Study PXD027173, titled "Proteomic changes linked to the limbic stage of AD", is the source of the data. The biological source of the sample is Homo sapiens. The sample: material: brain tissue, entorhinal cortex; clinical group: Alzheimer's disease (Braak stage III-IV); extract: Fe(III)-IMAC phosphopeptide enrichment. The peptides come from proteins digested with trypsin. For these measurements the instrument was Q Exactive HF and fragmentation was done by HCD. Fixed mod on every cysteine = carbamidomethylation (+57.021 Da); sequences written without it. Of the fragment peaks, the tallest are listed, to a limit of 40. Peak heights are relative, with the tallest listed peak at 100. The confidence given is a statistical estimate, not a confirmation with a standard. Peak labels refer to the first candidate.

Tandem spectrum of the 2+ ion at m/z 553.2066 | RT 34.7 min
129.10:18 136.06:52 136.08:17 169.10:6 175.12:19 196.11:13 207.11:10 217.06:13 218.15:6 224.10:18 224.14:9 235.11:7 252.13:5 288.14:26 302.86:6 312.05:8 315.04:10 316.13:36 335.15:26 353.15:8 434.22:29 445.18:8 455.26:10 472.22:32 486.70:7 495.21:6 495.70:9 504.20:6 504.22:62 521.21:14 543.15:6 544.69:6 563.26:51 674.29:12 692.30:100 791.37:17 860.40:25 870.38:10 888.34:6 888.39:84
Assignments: 175.12 -> y1, 335.15 -> y2, 434.22 -> y3, 563.26 -> y4, 692.30 -> y5, 791.37 -> y6, 315.04 -> b2, 543.15 -> b4, 674.29 -> y5-H2O, 860.40 -> y7-H3PO4, 217.06 -> b2-H3PO4, 316.13 -> b3-H3PO4, 445.18 -> b4-H3PO4, 504.22 -> precursor-H3PO4²⁺, 521.21 -> precursor-CH4SO²⁺, 544.69 -> precursor-NH3²⁺
Proposed peptide: M(ox)S(ph)VEEVCR
Estimated confidence: high, 99%
Lower-ranked matches: none
Explained intensity: 53%; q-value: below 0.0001; Protein match: Sodium/potassium-transporting ATPase subunit alpha-3 (ATP1A3, P13637); Taxon: Homo sapiens; Neutral mass: 1104.399 Da; Stretches of unproven order: M1-S2